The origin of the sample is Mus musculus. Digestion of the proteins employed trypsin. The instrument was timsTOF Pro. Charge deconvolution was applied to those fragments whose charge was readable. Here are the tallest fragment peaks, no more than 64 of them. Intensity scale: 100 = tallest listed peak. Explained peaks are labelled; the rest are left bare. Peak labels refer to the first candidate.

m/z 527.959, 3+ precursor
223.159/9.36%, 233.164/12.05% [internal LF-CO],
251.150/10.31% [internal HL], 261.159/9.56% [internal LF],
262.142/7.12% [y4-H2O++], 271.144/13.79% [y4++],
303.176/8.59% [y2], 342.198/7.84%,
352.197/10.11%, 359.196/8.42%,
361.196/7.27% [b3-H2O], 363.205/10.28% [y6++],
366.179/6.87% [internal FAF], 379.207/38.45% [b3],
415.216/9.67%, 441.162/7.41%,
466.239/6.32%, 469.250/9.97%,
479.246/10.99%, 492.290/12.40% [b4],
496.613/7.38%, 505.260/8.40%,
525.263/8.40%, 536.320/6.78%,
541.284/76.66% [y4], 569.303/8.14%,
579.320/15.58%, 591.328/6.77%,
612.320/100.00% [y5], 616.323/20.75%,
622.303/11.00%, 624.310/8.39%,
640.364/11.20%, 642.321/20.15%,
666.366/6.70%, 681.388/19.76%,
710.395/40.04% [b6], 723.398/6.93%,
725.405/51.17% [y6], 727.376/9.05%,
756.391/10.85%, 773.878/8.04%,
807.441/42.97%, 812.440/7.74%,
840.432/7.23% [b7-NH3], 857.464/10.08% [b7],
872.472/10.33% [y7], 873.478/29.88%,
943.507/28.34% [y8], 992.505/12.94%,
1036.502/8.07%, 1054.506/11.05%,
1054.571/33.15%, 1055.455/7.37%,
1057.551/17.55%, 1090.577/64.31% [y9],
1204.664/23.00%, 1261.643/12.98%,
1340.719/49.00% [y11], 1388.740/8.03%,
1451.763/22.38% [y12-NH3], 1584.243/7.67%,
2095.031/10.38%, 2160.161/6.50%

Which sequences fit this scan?
LQHLFAFLAHTQR
ID confidence: confident, 99%
Alternatives: none in contention

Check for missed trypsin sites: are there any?
None were missed.

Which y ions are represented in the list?
y2, y4, y5, y6, y7, y8, y9 and y11.

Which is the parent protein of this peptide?
Ubiquitin carboxyl-terminal hydrolase 38 (Usp38, Q8BW70), residues 488 to 500.

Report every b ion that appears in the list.
b3, b4, b6 and b7.